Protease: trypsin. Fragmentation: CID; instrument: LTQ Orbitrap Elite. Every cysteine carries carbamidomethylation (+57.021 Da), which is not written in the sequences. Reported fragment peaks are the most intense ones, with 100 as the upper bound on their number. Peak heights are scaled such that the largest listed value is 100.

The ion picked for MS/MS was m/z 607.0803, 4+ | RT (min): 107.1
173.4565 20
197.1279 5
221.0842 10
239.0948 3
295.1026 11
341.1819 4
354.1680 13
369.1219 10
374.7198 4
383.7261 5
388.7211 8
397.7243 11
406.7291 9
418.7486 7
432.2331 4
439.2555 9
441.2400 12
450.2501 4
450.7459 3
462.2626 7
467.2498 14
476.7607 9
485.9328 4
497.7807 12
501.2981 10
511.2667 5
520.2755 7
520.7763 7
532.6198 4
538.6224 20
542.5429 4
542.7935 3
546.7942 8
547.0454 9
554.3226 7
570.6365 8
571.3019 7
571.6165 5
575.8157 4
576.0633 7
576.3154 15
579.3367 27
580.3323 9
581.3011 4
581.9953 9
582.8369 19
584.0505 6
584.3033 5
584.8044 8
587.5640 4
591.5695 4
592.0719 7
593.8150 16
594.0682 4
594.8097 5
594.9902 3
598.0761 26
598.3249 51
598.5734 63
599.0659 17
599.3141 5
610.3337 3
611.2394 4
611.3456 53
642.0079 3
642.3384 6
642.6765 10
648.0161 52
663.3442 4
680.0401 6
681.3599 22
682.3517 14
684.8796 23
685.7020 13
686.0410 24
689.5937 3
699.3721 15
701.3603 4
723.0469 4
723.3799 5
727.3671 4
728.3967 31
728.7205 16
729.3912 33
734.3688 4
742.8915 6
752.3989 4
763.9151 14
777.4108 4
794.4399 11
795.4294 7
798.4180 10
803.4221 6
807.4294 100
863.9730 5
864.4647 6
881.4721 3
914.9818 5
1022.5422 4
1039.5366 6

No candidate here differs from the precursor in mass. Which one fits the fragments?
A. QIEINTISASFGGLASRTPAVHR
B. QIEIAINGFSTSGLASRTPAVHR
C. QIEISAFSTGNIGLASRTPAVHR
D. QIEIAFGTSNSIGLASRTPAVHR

Answer: A
Series b and y, matched ions: 20 for A, 9 for B, 11 for C and 9 for D.

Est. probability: 99%
Marked peaks: 579.3367 y5, 418.7486 y7^2+, 462.2626 y8^2+, 497.7807 y9^2+, 554.3226 y10^2+, 582.8369 y11^2+, 611.3456 y12^2+, 684.8796 y13^2+, 728.3967 y14^2+, 485.9328 y14^3+, 763.9151 y15^2+, 807.4294 y16^2+, 538.6224 y16^3+, 863.9730 y17^2+, 576.3154 y17^3+, 648.0161 y19^3+, 685.7020 y20^3+, 728.7205 y21^3+, 546.7942 y21^4+, 598.3249 b5, 699.3721 b6, 798.4180 y16-H2O^2+, 354.1680 b3-NH3, 467.2498 b4-NH3, 681.3599 b6-H2O, 794.4399 b7-H2O, 795.4294 b7-NH3, 881.4721 b8-H2O, 1039.5366 b10-H2O, 864.4647 b17-H2O^2+, 914.9818 b18-H2O^2+, 547.0454 y21^4+ M+1, 686.0410 y20^3+ M+1